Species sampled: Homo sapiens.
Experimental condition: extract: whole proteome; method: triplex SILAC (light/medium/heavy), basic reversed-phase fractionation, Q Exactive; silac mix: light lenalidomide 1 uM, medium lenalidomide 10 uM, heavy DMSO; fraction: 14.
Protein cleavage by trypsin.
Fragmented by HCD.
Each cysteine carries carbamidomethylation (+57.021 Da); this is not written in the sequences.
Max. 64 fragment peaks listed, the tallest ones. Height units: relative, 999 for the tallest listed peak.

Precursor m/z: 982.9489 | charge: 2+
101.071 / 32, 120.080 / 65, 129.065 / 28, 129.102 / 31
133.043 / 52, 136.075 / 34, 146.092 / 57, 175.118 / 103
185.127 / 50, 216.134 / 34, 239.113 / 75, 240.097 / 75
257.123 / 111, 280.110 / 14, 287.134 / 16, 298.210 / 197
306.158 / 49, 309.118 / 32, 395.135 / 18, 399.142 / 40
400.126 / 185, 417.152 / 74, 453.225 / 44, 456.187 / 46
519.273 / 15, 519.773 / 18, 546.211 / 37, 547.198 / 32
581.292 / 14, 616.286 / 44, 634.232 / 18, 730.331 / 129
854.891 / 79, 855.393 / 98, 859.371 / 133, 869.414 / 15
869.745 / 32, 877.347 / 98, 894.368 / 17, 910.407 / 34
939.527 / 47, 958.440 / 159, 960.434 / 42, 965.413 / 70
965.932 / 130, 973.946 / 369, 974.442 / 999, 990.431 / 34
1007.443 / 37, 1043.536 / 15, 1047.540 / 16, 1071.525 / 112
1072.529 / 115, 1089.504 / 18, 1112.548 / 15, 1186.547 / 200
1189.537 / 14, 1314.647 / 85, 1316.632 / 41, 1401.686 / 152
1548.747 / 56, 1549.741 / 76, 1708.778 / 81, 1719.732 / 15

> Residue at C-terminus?
R, that is, arginine.

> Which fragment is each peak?
y(1)	175.118
y(2)	306.158
y(3)	453.225
y(4)	616.286
y(5)	730.331
y(6)	859.371
y(7)	958.440
y(8)	1071.525
y(9)	1186.547
y(10)	1314.647
y(11)	1401.686
y(12)	1548.747
y(13)	1708.778
y(13)++	854.891
b(2)	257.123
b(3)	417.152
b(7)	894.368
y(14)-NH3++	910.407
b(2)-H2O	239.113
b(2)-NH3	240.097
b(3)-H2O	399.142
b(3)-NH3	400.126
b(4)-H2O	546.211
b(4)-NH3	547.198
b(5)-NH3	634.232
b(7)-NH3	877.347
b(8)-NH3	990.431
b(9)-NH3	1089.504
a(1)	101.071
precursor-H2O++	973.946
precursor-NH3++	974.442
internal-SK	216.134
internal-CFS	395.135
immonium F	120.080
immonium C(cam)	133.043
immonium Y	136.075
y(13)++ iso1	855.393
y(8) iso1	1072.529
y(12) iso1	1549.741

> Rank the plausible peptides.
QQCFSKDIVENYFMR (high)

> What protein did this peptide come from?
Transcription intermediary factor 1-beta (TRIM28, Q13263), residues 122 to 136.